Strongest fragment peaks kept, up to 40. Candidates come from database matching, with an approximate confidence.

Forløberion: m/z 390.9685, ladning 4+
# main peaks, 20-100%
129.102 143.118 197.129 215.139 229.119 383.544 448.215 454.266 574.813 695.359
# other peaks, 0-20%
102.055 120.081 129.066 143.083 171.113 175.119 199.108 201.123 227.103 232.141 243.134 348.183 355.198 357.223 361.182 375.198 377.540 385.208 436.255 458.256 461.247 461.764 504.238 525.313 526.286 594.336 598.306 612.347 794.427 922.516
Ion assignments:
  175.12 y1
  461.25 y4
  598.31 y5
  695.36 y6
  348.18 y6 2+
  794.43 y7
  922.52 y8
  461.76 y8 2+
  526.29 y9 2+
  574.81 y10 2+
  383.54 y10 3+
  171.11 b2
  143.12 a2
  197.13 int(VP)
  199.11 int(PE-CO)
  201.12 int(VE-CO)
  215.14 int(EI-CO)
  227.10 int(PE)
  229.12 int(VE)
  243.13 int(EI)
  355.20 int(PEK)
  454.27 int(PEKV)
  102.06 imm(E)
Top candidate: AVEIPEKVPHSQAR
Reliability: confident
Also possible: none found
Molecular formula: C68H113N21O21; Explained intensity: 78%; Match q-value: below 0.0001; From protein: sn-1-specific diacylglycerol lipase ABHD11 (Abhd11, Q8K4F5); Position in protein: 178-191; Taxon: Mus musculus; Measured neutral mass: 1559.845 Da
Further peaks fit a co-eluting peptide: SRLPASLSEGR [z=3] - y2 232.14, b3 357.22, y3 361.18, y4 448.22, b5 525.31, b6 612.35

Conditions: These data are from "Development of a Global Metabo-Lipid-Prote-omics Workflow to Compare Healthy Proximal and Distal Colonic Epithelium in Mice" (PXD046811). Source organism: Mus musculus. Recorded for this sample: genotype: wild type; health: healthy. Cleavage enzyme: trypsin. Instrument: Q Exactive HF-X (fragmentation by HCD).